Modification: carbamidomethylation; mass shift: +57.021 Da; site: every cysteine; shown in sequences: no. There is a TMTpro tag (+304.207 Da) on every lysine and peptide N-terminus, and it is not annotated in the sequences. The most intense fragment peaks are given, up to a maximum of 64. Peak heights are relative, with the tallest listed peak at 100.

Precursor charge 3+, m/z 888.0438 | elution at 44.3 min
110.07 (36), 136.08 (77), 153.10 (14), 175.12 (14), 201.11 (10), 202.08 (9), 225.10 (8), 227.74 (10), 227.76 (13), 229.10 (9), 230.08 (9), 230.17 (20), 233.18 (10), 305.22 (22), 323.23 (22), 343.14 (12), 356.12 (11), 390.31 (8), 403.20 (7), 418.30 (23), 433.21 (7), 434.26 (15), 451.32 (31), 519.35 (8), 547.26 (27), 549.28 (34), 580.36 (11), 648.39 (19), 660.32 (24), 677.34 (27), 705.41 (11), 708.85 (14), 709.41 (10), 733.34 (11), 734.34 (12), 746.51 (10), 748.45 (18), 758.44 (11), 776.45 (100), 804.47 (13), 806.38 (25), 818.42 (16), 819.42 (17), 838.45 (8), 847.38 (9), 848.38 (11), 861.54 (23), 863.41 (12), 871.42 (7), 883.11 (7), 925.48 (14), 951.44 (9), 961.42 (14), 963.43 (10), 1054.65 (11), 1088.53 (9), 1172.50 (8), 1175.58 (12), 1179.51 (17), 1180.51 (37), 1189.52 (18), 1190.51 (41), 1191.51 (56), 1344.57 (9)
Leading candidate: EDQEGSGGDYMPMNNWGSGNGR
P(correct): 99%
Chemical formula: C102[13C]7H161N31[15N]2O41S2
Theoretical neutral mass: 2661.1145 Da
Error: -1.8 ppm
Matched intensity: 32%
Bond coverage: 13 of 21
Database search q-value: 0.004
Precursor neutral mass: 2661.110 Da
Labelled peaks: [(136.08, "immonium Y"), (175.12, "y1"), (202.08, "internal GSG"), (230.08, "internal GGD"), (305.22, "tag ion"), (343.14, "internal PMN"), (403.20, "y4"), (434.26, "b1"), (547.26, "y6"), (549.28, "b2"), (677.34, "b3"), (733.34, "y7"), (806.38, "b4"), (847.38, "y8"), (863.41, "b5"), (961.42, "y9"), (1172.50, "y11-NH3"), (1179.51, "b9"), (1189.52, "y11")]

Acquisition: The sample originates from Homo sapiens. The peptides result from digestion with trypsin. Frag. method: HCD.